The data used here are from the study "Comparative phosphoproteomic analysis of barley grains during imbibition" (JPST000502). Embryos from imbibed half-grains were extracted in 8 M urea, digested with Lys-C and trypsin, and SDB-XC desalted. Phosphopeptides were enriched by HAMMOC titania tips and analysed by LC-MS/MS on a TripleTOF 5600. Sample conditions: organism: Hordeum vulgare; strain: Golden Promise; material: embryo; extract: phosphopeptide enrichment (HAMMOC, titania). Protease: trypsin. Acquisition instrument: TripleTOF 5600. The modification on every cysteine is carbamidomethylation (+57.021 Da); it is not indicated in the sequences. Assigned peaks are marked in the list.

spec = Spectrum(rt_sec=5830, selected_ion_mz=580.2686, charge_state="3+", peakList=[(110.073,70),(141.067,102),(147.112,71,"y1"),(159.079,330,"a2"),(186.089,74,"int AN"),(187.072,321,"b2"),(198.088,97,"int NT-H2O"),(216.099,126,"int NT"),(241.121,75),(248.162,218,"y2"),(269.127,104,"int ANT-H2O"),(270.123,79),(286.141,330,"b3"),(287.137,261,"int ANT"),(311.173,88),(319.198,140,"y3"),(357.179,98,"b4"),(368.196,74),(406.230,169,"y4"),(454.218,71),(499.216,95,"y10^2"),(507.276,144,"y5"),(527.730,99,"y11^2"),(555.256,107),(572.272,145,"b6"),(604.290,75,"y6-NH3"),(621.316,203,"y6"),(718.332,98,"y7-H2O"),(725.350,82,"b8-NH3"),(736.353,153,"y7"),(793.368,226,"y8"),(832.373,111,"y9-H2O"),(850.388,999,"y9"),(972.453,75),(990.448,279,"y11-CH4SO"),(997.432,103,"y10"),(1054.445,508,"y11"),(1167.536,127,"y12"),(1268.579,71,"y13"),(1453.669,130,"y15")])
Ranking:
1. DAVANTLGM(+15.99)GGDNTSATK, 0.80
2. DAVANTLGM(+15.99)GGDNTSTAK, 0.15